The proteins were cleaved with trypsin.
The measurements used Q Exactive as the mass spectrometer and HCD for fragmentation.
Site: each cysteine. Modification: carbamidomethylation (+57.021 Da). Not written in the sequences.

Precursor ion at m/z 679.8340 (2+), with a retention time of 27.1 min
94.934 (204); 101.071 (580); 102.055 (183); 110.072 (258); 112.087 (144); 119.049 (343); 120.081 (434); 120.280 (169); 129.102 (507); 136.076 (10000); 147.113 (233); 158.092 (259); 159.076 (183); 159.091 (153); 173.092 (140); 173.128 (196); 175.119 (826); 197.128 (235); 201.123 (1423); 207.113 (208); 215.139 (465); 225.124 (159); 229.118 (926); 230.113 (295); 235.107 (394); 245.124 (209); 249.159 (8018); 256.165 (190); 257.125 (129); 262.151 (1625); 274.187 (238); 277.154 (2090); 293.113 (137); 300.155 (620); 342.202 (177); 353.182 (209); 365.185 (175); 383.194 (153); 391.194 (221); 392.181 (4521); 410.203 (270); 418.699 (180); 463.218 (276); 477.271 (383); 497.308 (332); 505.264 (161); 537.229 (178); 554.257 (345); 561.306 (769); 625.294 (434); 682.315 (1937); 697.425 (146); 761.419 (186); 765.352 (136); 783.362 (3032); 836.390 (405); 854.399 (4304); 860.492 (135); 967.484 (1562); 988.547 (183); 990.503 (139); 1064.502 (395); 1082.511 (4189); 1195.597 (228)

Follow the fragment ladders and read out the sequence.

With m/z 679.8340 and charge 2+, the precursor has a neutral mass of 1357.653 Da.

Series: y; read from: C-terminus; start: water plus a proton (19.018):
y1 175.119: +156.101 = R
y2 262.151: +87.032 = S
y3 391.194: +129.043 = E
y4 554.257: +163.063 = Y
y5 625.294: +71.037 = A
y6 682.315: +57.021 = G
y7 783.362: +101.047 = T
y8 854.399: +71.037 = A
y9 967.484: +113.085 = L/I
y10 1082.511: +115.027 = D
y11 1195.597: +113.086 = L/I
From the last y ion to the intact peptide (MH+): 163.06 = Y

The b ions, taken from the N-terminus, build up from a proton (1.007):
b2 277.154: +276.147 = possibly L/I + Y
b3 392.181: +115.027 = D
b4 505.264: +113.083 = L/I

The matched peptide reads YIDIATGAYESR and has a calculated mass of 1357.651 Da. Note that the steps do not separate L from I.

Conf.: confident, 99%
Ions assigned: 102.06 -> E immonium, 112.09 -> R-NH3 immonium, 136.08 -> Y immonium, 158.09 -> y1-NH3+, 159.08 -> TG internal, 173.09 -> AT internal, 175.12 -> y1+, 201.12 -> ID-CO internal, 207.11 -> AY-CO internal, 229.12 -> ID internal, 230.11 -> ATG internal, 235.11 -> AY internal, 245.12 -> y2-NH3+, 249.16 -> a2+, 262.15 -> y2+, 277.15 -> b2+, 293.11 -> YE internal, 300.16 -> DIA internal, 342.20 -> IDI internal, 391.19 -> y3+, 392.18 -> b3+, 418.70 -> y8-H2O++, 477.27 -> a4+, 505.26 -> b4+, 537.23 -> y4-NH3+, 554.26 -> y4+, 625.29 -> y5+, 682.32 -> y6+, 765.35 -> y7-H2O+, 783.36 -> y7+, 836.39 -> y8-H2O+, 854.40 -> y8+, 967.48 -> y9+, 1064.50 -> y10-H2O+, 1082.51 -> y10+, 1195.60 -> y11+
Probable co-eluting peptide: EIQGAVSIPVM(ox)AK, 2+, precursor 679.87. Ions: 147.11 -> y1+, 365.19 -> y3+, 561.31 -> y5+, 761.42 -> y7+, 860.49 -> y8+, 988.55 -> y10+